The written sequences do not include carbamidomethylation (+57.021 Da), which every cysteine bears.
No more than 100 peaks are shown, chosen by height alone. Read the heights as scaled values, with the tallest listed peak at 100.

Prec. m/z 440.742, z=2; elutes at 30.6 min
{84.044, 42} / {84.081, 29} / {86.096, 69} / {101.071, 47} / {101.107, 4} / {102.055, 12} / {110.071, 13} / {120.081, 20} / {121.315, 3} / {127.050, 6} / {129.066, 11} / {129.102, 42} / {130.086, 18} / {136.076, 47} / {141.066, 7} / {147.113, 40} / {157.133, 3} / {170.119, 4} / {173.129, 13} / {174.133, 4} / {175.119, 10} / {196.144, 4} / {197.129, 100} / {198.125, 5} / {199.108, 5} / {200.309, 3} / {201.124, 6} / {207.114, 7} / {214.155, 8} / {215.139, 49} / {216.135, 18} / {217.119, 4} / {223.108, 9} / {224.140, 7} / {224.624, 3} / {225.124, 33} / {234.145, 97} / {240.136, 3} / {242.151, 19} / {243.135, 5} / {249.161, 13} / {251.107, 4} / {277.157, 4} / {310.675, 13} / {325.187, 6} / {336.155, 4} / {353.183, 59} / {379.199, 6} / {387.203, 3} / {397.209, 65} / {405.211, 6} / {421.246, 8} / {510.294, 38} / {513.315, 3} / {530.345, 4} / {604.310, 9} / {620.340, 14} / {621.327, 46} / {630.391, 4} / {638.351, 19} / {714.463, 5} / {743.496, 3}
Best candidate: ELQLYSK (secure)
Formula: C40H65N9O13; Explained intensity: 74%; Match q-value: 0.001; Protein match: Myosin-D (Q9XYF6); Residues the ladder does not order: E1-L2
Marked peaks:
84.044	immonium E-18
84.081	immonium K-17
86.096	immonium L/I
101.071	immonium Q
101.107	immonium K
102.055	a1
129.102	y1-18
130.086	y1-17
136.076	immonium Y
147.113	y1
214.155	internal LQ-28
215.139	a2
216.135	y2-18
217.119	y2-17
225.124	b2-18
234.145	y2
242.151	internal LQ
243.135	b2
249.161	internal LY-28
277.157	internal LY
310.675	y5-18^2
353.183	b3-18
379.199	y3-18
397.209	y3
405.211	internal QLY
510.294	y4
620.340	y5-18
621.327	y5-17
638.351	y5

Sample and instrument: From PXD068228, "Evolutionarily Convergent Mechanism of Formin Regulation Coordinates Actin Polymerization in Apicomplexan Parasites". The sample originates from Toxoplasma gondii ME49. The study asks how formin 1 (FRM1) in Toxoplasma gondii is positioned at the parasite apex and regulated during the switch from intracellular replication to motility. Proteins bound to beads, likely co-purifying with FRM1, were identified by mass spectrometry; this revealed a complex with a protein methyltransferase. Experimental condition: strain: ME49; extract: in-gel tryptic digest. Digest: trypsin. The data come from Orbitrap Eclipse.